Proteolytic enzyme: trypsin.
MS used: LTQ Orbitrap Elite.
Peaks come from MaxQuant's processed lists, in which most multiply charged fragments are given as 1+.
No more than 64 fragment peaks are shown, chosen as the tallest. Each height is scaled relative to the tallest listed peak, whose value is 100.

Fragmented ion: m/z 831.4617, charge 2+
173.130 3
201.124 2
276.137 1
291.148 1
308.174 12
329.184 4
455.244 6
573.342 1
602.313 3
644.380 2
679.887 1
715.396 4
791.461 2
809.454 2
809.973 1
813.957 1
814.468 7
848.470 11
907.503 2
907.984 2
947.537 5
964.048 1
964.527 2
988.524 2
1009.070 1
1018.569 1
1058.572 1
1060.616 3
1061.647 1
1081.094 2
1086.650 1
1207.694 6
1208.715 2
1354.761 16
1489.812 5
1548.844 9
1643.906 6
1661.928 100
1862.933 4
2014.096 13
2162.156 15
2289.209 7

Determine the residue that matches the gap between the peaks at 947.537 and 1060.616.
The spacing comes out at 113.079. That corresponds to leucine or isoleucine (L/I), residue mass 113.084.

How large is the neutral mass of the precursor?
It is 1660.909 Da, since (m/z − 1.00728) × 2 gives that value.

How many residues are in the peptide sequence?
Its length is 14 residues.

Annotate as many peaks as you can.
y5 (573.342), y6 (644.380), y8 (848.470), y9 (947.537), y10 (1060.616), y11 (1207.694), y12 (1354.761), y13 (1548.844), b2 (308.174), b3 (455.244), b4 (602.313), b5 (715.396), b6 (814.468), b8 (1018.569), precursor (1661.928), internal-GFA (276.137), y11 isotope (1208.715)

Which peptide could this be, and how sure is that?
LH(cam)FFLVGFAPLTSR
Est. probability: 85%
Other possibilities: none in contention

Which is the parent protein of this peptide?
Tubulin beta chain (Btub, D9YM19), residues 256 to 269.